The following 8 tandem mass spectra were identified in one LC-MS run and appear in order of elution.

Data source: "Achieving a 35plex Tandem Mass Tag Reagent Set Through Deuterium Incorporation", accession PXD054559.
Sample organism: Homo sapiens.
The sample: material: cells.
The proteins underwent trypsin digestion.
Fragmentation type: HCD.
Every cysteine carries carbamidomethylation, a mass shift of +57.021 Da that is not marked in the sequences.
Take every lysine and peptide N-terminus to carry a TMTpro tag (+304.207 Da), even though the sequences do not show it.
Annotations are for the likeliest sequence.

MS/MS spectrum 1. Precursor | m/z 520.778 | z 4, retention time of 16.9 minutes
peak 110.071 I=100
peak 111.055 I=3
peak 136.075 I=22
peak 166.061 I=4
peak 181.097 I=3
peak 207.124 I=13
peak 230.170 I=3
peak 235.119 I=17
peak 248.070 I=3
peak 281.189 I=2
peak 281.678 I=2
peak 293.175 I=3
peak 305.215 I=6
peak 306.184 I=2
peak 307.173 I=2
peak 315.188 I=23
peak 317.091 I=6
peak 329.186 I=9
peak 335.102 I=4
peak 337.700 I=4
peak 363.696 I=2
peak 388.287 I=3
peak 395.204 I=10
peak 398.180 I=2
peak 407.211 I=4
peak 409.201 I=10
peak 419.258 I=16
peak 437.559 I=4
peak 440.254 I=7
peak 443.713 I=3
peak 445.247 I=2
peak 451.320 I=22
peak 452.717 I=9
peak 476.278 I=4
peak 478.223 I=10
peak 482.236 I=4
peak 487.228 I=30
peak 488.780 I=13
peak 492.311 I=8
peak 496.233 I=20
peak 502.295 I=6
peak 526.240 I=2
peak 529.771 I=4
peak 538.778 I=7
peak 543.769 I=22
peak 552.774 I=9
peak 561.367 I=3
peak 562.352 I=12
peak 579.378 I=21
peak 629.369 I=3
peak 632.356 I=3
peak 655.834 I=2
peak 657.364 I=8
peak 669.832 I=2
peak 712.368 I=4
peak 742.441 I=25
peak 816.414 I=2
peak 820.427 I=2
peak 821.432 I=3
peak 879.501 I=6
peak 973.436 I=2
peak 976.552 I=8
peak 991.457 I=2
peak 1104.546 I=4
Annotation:
451.320 y1 +K
579.378 y2 +Q
742.441 y3 +Y
879.501 y4 +H
440.254 y4 2+
976.552 y5 +P
488.780 y5 2+
632.356 y8 2+ +SSL
712.368 y9 2+ +C
419.258 b1 +N
657.364 b3 +TH
329.186 b3 2+
409.201 b4 2+ +C
452.717 b5 2+ +S
991.457 b6 +S
496.233 b6 2+
1104.546 b7 +L
552.774 b7 2+
669.832 b9 2+ +PH
561.367 y2-H2O
562.352 y2-NH3
281.678 y2-NH3 2+
502.295 b2-H2O
443.713 b5-H2O 2+
487.228 b6-H2O 2+
543.769 b7-H2O 2+
492.311 a2
629.369 a3
207.124 int PH-CO
235.119 int PH
248.070 int CS
317.091 int CSS-H2O
335.102 int CSS
398.180 int PHY
526.240 int PHYQ
110.071 imm. H
136.075 imm. Y
305.215 tag ion
Leading candidate: NTHCSSLPHYQK (0.99)
Elemental formula: C78[13C]14H144N22[15N]4O26S
Matched intensity: 80%
Observed mass: 2079.083 Da
Stretches of unproven order: T2-H3

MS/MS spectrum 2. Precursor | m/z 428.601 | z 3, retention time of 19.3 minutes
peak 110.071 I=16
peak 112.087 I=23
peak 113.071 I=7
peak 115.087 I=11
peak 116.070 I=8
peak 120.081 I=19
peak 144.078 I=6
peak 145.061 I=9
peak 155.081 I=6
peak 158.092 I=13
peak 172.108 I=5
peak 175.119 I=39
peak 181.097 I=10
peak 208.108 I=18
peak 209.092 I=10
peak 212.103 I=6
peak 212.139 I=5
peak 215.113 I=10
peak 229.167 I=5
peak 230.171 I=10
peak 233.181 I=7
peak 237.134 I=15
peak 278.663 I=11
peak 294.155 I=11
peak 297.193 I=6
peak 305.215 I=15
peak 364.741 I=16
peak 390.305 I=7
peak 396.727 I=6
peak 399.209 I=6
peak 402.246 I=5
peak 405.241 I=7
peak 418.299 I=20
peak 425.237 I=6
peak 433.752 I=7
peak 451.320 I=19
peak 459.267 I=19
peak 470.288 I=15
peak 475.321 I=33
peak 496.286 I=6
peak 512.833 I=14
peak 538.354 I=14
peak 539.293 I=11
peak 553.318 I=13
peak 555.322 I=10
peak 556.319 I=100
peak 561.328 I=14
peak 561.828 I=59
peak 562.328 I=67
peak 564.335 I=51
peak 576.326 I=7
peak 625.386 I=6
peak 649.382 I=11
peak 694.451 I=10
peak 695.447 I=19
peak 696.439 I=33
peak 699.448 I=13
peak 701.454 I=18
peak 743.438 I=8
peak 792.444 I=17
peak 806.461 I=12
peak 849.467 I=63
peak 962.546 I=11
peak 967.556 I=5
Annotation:
175.119 y1 +R
402.246 y4 +GLG
459.267 y5 +G
556.319 y6 +P
278.663 y6 2+
405.241 y8 2+ +PR
433.752 y9 2+ +G
418.299 b1 +L
475.321 b2 +G
364.741 b4 2+ +PR
470.288 b7 2+ +PGG
158.092 y1-NH3
215.113 y2-NH3
539.293 y6-NH3
792.444 y8-NH3
396.727 y8-NH3 2+
849.467 y9-NH3
425.237 y9-NH3 2+
390.305 a1
212.103 int PGG
112.087 imm. R-NH3
305.215 tag ion
Leading candidate: LGPRPGGLGR (0.99)
Elemental formula: C50[13C]7H99N17[15N]2O14
Matched intensity: 42%
Observed mass: 1282.781 Da
Stretches of unproven order: P3-R4, L8-G9

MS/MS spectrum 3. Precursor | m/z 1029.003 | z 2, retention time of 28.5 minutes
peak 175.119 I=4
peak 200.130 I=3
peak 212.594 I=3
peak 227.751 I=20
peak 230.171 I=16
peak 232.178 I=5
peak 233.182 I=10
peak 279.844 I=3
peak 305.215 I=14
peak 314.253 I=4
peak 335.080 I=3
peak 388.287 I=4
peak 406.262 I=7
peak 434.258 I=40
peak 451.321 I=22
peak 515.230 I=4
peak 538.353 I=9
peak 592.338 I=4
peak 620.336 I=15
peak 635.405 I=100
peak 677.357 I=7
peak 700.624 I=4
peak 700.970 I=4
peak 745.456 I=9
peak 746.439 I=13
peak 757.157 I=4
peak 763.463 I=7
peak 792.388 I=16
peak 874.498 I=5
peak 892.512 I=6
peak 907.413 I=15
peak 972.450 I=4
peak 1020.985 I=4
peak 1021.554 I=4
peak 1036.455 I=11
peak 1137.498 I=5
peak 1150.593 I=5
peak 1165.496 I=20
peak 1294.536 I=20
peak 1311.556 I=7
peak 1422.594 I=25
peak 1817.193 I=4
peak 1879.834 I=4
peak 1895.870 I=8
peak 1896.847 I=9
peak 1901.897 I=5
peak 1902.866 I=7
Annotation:
451.321 y1 +K
538.353 y2 +S
635.405 y3 +P
763.463 y4 +Q
892.512 y5 +E
1021.554 y6 +E
1150.593 y7 +E
434.258 b1 +E
620.336 b2 +W
677.357 b3 +G
792.388 b4 +D
907.413 b5 +D
1036.455 b6 +E
1165.496 b7 +E
1294.536 b8 +E
1422.594 b9 +Q
745.456 y4-H2O
746.439 y4-NH3
874.498 y5-H2O
406.262 a1
592.338 a2
1137.498 a7
305.215 tag ion
Leading candidate: EWGDDEEEQPSK (0.99)
Elemental formula: C76[13C]14H135N17[15N]4O33
Matched intensity: 73%
Observed mass: 2055.991 Da
Stretches of unproven order: none

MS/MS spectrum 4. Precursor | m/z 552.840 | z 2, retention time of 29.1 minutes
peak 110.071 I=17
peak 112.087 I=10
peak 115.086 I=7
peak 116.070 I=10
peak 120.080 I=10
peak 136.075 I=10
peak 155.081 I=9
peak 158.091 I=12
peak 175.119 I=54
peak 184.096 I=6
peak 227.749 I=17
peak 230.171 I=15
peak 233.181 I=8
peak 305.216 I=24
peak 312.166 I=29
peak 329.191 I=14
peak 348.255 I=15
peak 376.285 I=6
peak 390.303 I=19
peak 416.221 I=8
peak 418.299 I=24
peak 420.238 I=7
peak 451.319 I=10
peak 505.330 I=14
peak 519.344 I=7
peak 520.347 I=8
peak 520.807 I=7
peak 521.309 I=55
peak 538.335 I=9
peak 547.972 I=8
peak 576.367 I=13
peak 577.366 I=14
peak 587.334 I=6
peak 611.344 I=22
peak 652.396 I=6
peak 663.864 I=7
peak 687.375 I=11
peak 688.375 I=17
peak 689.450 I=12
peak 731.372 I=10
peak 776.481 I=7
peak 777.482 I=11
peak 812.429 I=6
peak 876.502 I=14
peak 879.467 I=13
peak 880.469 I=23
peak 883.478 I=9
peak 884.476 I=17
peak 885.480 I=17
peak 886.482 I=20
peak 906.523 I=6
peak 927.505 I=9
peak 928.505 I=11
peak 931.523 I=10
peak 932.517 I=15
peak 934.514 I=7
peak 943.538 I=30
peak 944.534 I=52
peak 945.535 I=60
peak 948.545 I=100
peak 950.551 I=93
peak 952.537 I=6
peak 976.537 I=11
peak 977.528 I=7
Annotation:
175.119 y1 +R
329.191 y3 +PG
416.221 y4 +S
687.375 y7 +TGL
418.299 b1 +I
519.344 b2 +T
576.367 b3 +G
689.450 b4 +L
776.481 b5 +S
158.091 y1-NH3
312.166 y3-NH3
390.303 a1
112.087 imm. R-NH3
305.216 tag ion
Leading candidate: ITGLSPGR (0.98)
Elemental formula: C42[13C]7H86N12[15N]2O14
Matched intensity: 22%
Observed mass: 1103.665 Da
Stretches of unproven order: P6-G7

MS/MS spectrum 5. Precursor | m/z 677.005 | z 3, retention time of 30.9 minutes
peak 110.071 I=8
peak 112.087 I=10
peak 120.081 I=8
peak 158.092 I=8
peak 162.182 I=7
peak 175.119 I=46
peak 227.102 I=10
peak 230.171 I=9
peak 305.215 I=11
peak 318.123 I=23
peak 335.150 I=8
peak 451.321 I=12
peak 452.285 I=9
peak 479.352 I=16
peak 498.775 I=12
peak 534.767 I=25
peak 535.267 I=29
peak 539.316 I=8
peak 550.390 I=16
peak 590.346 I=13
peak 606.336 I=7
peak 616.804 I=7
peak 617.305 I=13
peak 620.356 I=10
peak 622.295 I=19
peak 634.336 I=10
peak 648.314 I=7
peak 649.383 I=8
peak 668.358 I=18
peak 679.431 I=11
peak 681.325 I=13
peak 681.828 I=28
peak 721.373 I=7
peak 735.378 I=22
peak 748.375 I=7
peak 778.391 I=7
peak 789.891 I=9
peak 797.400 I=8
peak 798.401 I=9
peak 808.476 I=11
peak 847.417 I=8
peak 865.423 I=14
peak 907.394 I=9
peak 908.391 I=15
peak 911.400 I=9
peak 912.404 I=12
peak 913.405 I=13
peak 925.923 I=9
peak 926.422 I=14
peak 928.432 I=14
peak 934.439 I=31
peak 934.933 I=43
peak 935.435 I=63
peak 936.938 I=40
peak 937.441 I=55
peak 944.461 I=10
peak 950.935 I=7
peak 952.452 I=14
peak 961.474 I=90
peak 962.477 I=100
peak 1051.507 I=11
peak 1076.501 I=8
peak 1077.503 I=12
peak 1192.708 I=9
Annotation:
175.119 y1 +R
335.150 y2 +C
535.267 y4 +TV
622.295 y5 +S
735.378 y6 +L
961.474 y8 +PE
1076.501 y9 +D
616.804 y10 2+ +R
681.325 y11 2+ +E
452.285 b1 +F
539.316 b2 +S
668.358 b3 +E
797.400 b4 +E
534.767 b6 2+ +RD
798.401 b11 2+
158.092 y1-NH3
318.123 y2-NH3
944.461 y8-NH3
1051.507 b6-NH3
789.891 b11-NH3 2+
112.087 imm. R-NH3
120.081 imm. F
305.215 tag ion
962.477 y8 13C
Leading candidate: FSEERDPELSTVCR (0.99)
Elemental formula: C79[13C]7H138N22[15N]2O30S
Matched intensity: 45%
Observed mass: 2027.993 Da
Stretches of unproven order: P7-E8

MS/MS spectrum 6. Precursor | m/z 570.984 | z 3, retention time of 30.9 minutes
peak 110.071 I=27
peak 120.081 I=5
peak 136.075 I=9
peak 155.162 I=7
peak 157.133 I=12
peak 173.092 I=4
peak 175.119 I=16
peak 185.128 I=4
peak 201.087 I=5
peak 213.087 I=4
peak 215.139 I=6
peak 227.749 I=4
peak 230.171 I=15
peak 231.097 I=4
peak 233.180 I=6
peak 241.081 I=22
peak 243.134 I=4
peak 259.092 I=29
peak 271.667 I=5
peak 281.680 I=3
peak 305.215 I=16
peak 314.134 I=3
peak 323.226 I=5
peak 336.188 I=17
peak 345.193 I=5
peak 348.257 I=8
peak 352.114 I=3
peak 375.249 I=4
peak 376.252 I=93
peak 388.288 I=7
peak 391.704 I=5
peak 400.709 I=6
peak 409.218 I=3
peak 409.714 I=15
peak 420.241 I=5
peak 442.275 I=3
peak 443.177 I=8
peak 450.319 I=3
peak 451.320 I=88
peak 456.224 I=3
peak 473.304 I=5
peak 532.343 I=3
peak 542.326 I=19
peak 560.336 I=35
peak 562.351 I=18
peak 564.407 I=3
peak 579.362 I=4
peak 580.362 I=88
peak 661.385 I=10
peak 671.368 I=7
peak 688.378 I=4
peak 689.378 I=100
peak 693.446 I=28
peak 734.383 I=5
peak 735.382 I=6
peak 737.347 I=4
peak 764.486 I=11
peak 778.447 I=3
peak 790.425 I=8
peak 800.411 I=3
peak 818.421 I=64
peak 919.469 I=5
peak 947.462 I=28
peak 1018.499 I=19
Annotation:
451.320 y1 +K
580.362 y2 +E
693.446 y3 +L
764.486 y4 +A
376.252 b1 +A
473.304 b2 +P
560.336 b3 +S
689.378 b4 +E
818.421 b5 +E
947.462 b6 +E
1018.499 b7 +A
562.351 y2-H2O
281.680 y2-H2O 2+
542.326 b3-H2O
671.368 b4-H2O
800.411 b5-H2O
348.257 a1
532.343 a3
661.385 a4
790.425 a5
919.469 a6
157.133 int AL-CO
173.092 int EA-CO
185.128 int AL
201.087 int EA
215.139 int LE-CO
231.097 int EE-CO
241.081 int EE-H2O
243.134 int LE
259.092 int EE
314.134 int PSE
443.177 int PSEE
305.215 tag ion
Leading candidate: APSEEEALEK (0.99)
Elemental formula: C62[13C]14H125N13[15N]4O26
Matched intensity: 78%
Observed mass: 1709.930 Da
Stretches of unproven order: none

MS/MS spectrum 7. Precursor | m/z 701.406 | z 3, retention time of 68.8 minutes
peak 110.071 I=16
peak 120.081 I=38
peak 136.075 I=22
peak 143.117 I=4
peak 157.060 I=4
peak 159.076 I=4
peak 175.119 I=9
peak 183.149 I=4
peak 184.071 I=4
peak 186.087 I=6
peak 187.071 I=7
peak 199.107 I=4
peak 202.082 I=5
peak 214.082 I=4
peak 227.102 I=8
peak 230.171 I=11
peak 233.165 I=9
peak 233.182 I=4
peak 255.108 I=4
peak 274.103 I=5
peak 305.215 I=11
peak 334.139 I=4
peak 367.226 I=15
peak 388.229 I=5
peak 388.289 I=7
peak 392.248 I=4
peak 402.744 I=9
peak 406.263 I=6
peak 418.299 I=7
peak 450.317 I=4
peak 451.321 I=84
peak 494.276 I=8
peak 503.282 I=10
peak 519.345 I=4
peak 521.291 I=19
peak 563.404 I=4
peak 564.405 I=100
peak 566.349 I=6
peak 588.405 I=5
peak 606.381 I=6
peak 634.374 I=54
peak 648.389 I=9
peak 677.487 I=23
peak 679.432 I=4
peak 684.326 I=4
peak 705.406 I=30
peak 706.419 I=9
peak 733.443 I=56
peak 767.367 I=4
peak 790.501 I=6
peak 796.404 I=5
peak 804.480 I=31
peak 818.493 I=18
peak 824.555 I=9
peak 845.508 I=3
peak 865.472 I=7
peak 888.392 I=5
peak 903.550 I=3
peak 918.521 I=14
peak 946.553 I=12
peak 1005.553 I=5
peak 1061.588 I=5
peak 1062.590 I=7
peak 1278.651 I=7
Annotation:
451.321 y1 +K
564.405 y2 +L
677.487 y3 +I
824.555 y4 +F
392.248 b1 +S
521.291 b2 +E
634.374 b3 +I
733.443 b4 +V
804.480 b5 +A
918.521 b6 +N
1005.553 b7 +S
1278.651 b10 +SGE
503.282 b2-H2O
606.381 a3
159.076 int GE-CO
184.071 int NS-H2O
186.087 int AN
187.071 int GE
202.082 int NS
274.103 int SGE
334.139 int GEF
120.081 imm. F
305.215 tag ion
Leading candidate: SEIVANSSGEFILK (0.99)
Elemental formula: C82[13C]14H158N18[15N]4O29
Matched intensity: 62%
Observed mass: 2101.196 Da
Stretches of unproven order: S8-E10

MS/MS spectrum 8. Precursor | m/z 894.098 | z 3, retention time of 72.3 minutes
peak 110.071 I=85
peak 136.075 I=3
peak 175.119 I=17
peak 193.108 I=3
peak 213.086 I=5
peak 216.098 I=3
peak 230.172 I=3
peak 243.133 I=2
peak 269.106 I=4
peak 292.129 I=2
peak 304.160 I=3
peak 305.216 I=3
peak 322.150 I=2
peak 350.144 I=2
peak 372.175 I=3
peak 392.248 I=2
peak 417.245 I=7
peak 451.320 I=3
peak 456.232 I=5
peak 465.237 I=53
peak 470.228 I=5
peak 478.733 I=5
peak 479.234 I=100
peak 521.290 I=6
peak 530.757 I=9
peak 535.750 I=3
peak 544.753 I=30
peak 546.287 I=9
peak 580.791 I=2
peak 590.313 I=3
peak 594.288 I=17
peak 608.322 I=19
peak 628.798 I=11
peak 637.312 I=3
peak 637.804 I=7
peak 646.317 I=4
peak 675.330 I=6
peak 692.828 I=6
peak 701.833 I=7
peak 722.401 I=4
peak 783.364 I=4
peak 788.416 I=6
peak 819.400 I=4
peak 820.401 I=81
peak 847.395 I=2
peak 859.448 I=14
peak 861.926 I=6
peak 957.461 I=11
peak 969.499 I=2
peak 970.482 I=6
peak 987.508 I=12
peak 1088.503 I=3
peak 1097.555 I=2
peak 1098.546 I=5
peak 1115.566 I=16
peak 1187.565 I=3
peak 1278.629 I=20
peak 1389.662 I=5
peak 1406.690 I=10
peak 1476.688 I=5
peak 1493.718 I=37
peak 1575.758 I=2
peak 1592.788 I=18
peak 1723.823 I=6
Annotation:
175.119 y1 +R
304.160 y2 +E
417.245 y3 +I
546.287 y4 +E
675.330 y5 +E
788.416 y6 +L
859.448 y7 +A
987.508 y8 +Q
1115.566 y9 +Q
1278.629 y10 +Y
1406.690 y11 +Q
1493.718 y12 +S
1592.788 y13 +V
1723.823 y14 +M
392.248 b1 +S
521.290 b2 +E
608.322 b3 +S
820.401 b5 +PD
957.461 b6 +H
479.234 b6 2+
1088.503 b7 +M
544.753 b7 2+
1187.565 b8 +V
594.288 b8 2+
637.804 b9 2+ +S
701.833 b10 2+ +Q
783.364 b11 2+ +Y
847.395 b12 2+ +Q
969.499 y8-H2O
970.482 y8-NH3
1097.555 y9-H2O
1098.546 y9-NH3
1389.662 y11-NH3
1476.688 y12-NH3
1575.758 y13-NH3
590.313 b3-H2O
470.228 b6-H2O 2+
535.750 b7-H2O 2+
628.798 b9-H2O 2+
692.828 b10-H2O 2+
213.086 int PD
216.098 int SQ
243.133 int LE
269.106 int HM
292.129 int QY
350.144 int PDH
372.175 int LEE
110.071 imm. H
136.075 imm. Y
305.216 tag ion
Leading candidate: SESPDHMVSQYQQALEEIER (0.99)
Elemental formula: C107[13C]7H179N29[15N]2O41S
Matched intensity: 86%
Observed mass: 2679.272 Da
Stretches of unproven order: P4-D5